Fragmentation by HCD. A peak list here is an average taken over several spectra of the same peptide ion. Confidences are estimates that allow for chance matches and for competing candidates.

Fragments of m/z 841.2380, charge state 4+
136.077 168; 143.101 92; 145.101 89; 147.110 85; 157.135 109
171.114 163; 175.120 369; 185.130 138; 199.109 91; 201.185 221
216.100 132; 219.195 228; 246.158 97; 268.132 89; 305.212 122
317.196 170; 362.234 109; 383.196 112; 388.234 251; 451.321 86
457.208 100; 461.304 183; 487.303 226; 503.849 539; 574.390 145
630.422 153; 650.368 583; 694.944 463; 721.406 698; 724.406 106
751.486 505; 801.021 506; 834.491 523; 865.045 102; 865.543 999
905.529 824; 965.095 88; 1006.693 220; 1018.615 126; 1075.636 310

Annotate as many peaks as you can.
175.120	y_1
246.158	y_2
317.196	y_3
388.234	y_4
487.303	y_5
650.368	y_6
721.406	y_7
834.491	y_8
905.529	y_9
1018.615	y_10
1075.636	y_11
362.234	b_1
461.304	b_2
574.390	b_3
1006.693	b_4
503.849	b_4(2+)
630.422	b_7(2+)
694.944	b_8(2+)
751.486	b_9(2+)
801.021	b_10(2+)
865.543	b_11(2+)
157.135	int. IA-CO
171.114	int. GI
185.130	int. IA
199.109	int. PT
216.100	int. NT
383.196	int. PGVE
457.208	int. PTSGN
136.077	Imm-Y
305.212	cleaved tag

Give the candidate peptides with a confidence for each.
{"[+304.2054]-GVLK[+304.2054]PGVELVEPTSGNTGIALAYVAAAR": "confident"}

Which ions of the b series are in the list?
b1, b2, b3, b4, b7, b8, b9, b10 and b11.

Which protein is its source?
Cysteine synthase A (cysK, P0ABK5), residues 57 to 84.